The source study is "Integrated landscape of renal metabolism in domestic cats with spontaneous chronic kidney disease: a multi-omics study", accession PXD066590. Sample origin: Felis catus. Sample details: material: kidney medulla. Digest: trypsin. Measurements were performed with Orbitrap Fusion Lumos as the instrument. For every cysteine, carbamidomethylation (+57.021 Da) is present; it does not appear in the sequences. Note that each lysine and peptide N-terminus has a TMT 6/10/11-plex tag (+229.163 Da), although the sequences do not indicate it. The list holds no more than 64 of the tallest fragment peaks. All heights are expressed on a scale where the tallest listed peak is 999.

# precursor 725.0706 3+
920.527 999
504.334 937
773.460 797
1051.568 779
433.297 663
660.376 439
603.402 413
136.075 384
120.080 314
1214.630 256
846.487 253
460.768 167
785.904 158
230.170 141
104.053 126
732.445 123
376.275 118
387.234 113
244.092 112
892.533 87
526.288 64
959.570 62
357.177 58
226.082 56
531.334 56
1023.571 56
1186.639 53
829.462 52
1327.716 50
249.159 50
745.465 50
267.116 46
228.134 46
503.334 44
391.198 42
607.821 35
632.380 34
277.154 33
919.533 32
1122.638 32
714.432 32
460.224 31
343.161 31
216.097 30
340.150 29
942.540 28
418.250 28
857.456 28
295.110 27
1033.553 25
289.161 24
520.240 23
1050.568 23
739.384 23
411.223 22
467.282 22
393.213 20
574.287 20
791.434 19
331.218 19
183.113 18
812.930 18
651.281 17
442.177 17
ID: TSLELFMYLNEVAGK, almost certain
Share of listed intensity explained: 90%
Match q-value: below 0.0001
Source protein: argininosuccinate synthase (ASS1, A0ABI7Y4R5)
Observed mass: 2172.190 Da
Order not fixed by the main ion series: none
Ion assignments: 104.053 = Imm-M, 120.080 = Imm-F, 136.075 = Imm-Y, 216.097 = int NE-CO, 226.082 = int NE-H2O, 228.134 = int LN, 230.170 = tag ion, 244.092 = int NE, 249.159 = int YL-CO, 267.116 = int MY-CO, 277.154 = int YL, 295.110 = int MY, 331.218 = b1, 343.161 = int NEV, 357.177 = int LNE, 376.275 = y1, 391.198 = int YLN, 418.250 = b2, 433.297 = y2, 442.177 = int FMY, 503.334 = a3, 504.334 = y3, 520.240 = int YLNE, 531.334 = b3, 603.402 = y4, 632.380 = a4, 660.376 = b4, 714.432 = y5-H2O, 732.445 = y5, 745.465 = a5, 773.460 = b5, 812.930 = y12-H2O++, 829.462 = y6-NH3, 846.487 = y6, 892.533 = a6, 920.527 = b6, 942.540 = y7-NH3, 959.570 = y7, 1023.571 = a7, 1033.553 = b7-H2O, 1051.568 = b7, 1122.638 = y8, 1186.639 = a8, 1214.630 = b8, 1327.716 = b9